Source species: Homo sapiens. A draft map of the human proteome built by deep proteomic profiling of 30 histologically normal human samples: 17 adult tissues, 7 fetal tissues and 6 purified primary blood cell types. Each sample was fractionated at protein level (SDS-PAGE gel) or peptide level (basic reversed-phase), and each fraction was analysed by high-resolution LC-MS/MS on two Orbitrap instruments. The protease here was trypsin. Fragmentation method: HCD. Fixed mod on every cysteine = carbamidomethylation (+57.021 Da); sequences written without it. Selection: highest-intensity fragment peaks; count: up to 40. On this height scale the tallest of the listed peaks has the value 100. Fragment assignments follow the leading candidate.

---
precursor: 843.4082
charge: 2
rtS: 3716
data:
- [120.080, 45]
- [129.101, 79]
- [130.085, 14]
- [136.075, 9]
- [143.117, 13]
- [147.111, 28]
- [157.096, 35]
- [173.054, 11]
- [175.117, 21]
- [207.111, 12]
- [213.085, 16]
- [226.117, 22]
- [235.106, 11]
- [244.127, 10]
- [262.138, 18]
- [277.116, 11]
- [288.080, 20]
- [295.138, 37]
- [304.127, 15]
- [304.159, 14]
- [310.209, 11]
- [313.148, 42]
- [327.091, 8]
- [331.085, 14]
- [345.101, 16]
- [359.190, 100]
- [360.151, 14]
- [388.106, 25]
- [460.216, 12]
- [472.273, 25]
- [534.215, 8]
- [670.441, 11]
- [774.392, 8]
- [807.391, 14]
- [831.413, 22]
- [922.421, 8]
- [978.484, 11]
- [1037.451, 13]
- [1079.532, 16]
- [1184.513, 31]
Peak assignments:
359.190 y3
129.101 a1
120.080 immonium F
313.148 b3-H2O
157.096 b1
147.111 y1
472.273 y4
226.117 b2-H2O
831.413 y8
262.138 y2
213.085 internal-PD
1079.532 y10
130.085 y1-NH3
207.111 internal-SF-CO
460.216 b4-H2O
277.116 internal-FE
978.484 y9
235.106 internal-SF
244.127 b2
774.392 y7
Peptide: [Carbamyl]-ISSFETFGSSQLPDK
Estimated confidence: 0.99
Also possible: nothing close
Formula: C74H112N18O27; Error: +4.4 ppm; Bonds covered: 10 of 14; Neutral mass: 1684.802 Da; Stretches of unproven order: S3-E5, S9-Q11